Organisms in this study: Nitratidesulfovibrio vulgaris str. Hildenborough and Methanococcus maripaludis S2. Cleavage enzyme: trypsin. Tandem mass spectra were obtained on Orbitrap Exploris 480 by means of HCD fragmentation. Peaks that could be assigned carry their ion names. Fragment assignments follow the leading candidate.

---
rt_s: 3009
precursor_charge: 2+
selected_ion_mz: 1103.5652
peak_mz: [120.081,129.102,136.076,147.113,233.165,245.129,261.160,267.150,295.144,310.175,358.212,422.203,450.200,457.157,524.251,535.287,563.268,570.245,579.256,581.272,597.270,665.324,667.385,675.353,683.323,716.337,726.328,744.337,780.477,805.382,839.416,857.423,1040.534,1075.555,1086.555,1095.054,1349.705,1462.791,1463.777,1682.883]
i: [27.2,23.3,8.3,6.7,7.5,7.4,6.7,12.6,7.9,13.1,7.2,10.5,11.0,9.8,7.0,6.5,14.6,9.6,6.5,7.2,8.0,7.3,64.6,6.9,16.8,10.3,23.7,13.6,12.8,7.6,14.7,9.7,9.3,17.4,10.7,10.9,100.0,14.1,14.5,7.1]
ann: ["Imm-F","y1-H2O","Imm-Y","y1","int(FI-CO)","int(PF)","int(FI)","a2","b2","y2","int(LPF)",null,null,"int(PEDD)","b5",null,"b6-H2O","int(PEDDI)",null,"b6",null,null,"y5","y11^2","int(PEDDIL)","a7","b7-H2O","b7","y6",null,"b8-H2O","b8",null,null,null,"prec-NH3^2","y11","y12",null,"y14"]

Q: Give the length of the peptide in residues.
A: The peptide is 19 residues long.

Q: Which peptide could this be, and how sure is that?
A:
1) FFTGAGYIPEDDILPFIYK (99%)

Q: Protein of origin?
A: Phytoene dehydrogenase-like protein (MMP0146, Q6M0X2, Methanococcus maripaludis), residues 170 to 188.

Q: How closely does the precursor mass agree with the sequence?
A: Expected m/z 1103.5590; deviation +5.6 ppm.